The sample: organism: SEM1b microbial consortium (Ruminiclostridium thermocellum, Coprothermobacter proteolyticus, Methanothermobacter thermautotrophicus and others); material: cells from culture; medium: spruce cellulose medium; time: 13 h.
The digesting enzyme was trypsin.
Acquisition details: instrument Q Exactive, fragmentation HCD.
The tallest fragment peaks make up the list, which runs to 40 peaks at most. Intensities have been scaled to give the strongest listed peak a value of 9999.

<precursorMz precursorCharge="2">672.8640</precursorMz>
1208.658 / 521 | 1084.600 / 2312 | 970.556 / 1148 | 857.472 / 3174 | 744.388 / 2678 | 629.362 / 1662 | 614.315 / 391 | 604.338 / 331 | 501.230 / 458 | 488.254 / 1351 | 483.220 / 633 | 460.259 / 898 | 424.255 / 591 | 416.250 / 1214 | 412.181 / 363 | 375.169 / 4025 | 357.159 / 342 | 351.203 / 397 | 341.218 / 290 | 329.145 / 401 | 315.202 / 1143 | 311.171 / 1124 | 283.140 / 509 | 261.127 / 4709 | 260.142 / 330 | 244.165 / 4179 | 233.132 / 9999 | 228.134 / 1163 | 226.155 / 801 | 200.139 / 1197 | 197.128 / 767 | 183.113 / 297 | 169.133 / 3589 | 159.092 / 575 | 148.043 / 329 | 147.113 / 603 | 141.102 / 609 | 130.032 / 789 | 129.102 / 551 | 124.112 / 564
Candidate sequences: {"M[Oxidation]INIIDGGVTAPK": "99%"}
Modified residues: oxidation on M1; Molecular formula: C58H101N15O19S; Theoretical neutral mass: 1343.7119 Da; Protein match: Arginine biosynthesis bifunctional protein ArgJ (argJ, A3DBJ3); Location: 1-13; Organism: Acetivibrio thermocellus; Observed mass: 1343.713 Da; Residues the ladder does not order: M1-I2, G7-V9
Annotated peaks: y1-H2O (129.102), y1 (147.113), b2-CH4SO (197.128), IN-CO internal (200.139), y2-H2O (226.155), IN internal (228.134), a2 (233.132), y2 (244.165), b2 (261.127), b3-CH4SO (311.171), y3 (315.202), DGGV internal (329.145), INI internal (341.218), b3-H2O (357.159), b3 (375.169), y4 (416.250), b4-CH4SO (424.255), a4 (460.259), b4 (488.254), y7 (629.362), y8 (744.388), y9 (857.472), y10 (970.556), y11 (1084.600)